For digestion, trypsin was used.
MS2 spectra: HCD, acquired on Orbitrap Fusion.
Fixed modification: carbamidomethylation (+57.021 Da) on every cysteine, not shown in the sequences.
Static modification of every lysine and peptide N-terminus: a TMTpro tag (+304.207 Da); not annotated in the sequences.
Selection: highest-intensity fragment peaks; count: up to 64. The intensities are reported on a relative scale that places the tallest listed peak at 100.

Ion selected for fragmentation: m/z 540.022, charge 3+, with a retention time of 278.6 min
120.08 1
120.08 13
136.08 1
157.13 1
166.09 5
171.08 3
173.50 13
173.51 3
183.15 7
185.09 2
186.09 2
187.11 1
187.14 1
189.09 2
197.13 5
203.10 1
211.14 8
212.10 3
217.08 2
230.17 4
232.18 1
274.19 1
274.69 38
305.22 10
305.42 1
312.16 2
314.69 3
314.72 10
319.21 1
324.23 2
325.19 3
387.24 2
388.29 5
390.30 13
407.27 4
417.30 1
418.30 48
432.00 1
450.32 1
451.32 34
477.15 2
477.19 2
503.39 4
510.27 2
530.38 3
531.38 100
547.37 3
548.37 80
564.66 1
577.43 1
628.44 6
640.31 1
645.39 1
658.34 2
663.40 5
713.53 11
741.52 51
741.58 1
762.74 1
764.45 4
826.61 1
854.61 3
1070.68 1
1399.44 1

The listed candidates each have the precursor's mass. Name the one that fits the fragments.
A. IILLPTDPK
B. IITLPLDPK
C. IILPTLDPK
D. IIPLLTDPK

(D)

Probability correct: 99%
Marked peaks:
451.32 → y1
548.37 → y2
274.69 → y2++
663.40 → y3
764.45 → y4
418.30 → b1
531.38 → b2
628.44 → b3
741.52 → b4
854.61 → b5
1070.68 → b7
645.39 → y3-H2O
390.30 → a1
503.39 → a2
713.53 → a4
183.15 → internal IP-CO
189.09 → internal TD-CO
211.14 → internal IP
217.08 → internal TD
324.23 → internal IPL
305.22 → tag ion